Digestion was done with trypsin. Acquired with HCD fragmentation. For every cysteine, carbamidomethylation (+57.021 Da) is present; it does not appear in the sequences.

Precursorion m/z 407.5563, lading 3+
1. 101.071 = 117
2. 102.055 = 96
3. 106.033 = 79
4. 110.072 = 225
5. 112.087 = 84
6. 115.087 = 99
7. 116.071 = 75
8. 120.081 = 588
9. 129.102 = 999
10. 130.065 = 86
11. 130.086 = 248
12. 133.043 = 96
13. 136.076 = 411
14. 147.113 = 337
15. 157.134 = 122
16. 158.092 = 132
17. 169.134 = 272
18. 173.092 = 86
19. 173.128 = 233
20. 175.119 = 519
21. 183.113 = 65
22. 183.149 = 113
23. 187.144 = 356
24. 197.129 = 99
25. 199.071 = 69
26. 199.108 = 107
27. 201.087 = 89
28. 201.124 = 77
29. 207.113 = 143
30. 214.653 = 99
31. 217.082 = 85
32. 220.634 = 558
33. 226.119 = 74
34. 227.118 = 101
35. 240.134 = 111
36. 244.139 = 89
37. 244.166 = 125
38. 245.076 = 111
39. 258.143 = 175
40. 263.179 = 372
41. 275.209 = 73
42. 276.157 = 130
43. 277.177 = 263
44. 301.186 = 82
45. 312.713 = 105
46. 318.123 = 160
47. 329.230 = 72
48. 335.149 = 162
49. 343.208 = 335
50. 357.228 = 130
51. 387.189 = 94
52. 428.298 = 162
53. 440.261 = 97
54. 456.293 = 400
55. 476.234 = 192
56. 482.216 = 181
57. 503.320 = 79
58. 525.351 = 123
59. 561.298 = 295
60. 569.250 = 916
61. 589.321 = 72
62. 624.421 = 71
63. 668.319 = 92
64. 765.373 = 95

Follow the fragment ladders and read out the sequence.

The neutral mass of the precursor (m/z 407.5563, 3+) is 1219.647 Da.

We read the y series from the C-terminus, starting from water plus a proton (19.018):
y1 175.119: +156.101 = R
y2 335.149: +160.030 = C(+57.02)
y3 482.216: +147.067 = F
y4 569.250: +87.034 = S
y5 668.319: +99.069 = V
y6 765.373: +97.054 = P
MH+ exceeds the last y ion by 455.28, corresponding to a gap that this step does not resolve

In the b series, reading runs from the N-terminus and begins at a proton (1.007):
b 343.208: +342.201 = a gap that this step does not resolve
b 456.293: +113.085 = L/I

Reading, N- to C-terminus: <342.201>LPVSFCR (unresolved stretches are given as masses). I and L are not distinguished.

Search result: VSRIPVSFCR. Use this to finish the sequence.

342.201 Da is VSR, whose residues add up to 342.202.
Total: 1219.650 Da calculated, 1219.647 Da from the precursor.

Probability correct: 0.99
Explained peaks: immonium R-NH3 112.09, immonium F 120.08, immonium C(cam) 133.04, y1-NH3 158.09, y1 175.12, b5²⁺ 277.18, y2-NH3 318.12, y2 335.15, b3 343.21, a4 428.30, b4 456.29, y3 482.22, y9²⁺ 561.30, y4 569.25, y5 668.32, y6 765.37